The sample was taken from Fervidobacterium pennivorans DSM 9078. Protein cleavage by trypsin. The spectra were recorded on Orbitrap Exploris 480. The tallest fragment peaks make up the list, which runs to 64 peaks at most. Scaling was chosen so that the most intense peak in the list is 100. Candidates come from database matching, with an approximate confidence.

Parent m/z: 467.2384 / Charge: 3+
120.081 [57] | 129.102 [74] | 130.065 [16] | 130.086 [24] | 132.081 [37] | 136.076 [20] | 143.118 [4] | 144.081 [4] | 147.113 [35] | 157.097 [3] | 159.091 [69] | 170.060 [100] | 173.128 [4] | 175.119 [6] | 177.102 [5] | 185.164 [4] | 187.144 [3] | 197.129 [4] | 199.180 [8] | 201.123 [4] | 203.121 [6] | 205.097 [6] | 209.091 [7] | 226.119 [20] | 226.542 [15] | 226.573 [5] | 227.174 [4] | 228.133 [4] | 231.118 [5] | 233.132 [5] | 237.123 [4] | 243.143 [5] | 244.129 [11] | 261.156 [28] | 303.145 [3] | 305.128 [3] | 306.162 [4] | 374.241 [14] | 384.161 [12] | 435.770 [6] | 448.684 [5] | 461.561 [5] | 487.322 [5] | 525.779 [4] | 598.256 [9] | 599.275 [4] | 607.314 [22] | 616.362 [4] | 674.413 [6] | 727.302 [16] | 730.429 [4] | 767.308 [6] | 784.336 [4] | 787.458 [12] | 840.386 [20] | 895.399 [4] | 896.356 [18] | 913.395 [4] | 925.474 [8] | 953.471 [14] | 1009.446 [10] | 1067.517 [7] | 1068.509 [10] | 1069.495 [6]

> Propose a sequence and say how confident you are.
WYRYDELLNK
Confidence: very strong
Also possible: none

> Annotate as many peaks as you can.
y1-H2O (129.10), y1-NH3 (130.09), immonium Y (136.08), y1 (147.11), immonium W (159.09), y2-H2O (243.14), y2-NH3 (244.13), y2 (261.16), y3 (374.24), b5-NH3 2+ (384.16), b6-NH3 2+ (448.68), prec-NH3 3+ (461.56), y4 (487.32), y8 2+ (525.78), y9 2+ (607.31), y5 (616.36), b5-NH3 (767.31), b5 (784.34), b6-NH3 (896.36), b6 (913.40), b7-NH3 (1009.45)

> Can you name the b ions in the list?
b5 and b6.

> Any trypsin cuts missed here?
The sequence shows 1: after R3.

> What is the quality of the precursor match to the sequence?
Calculated m/z 467.2383 implies an error of +0.1 ppm.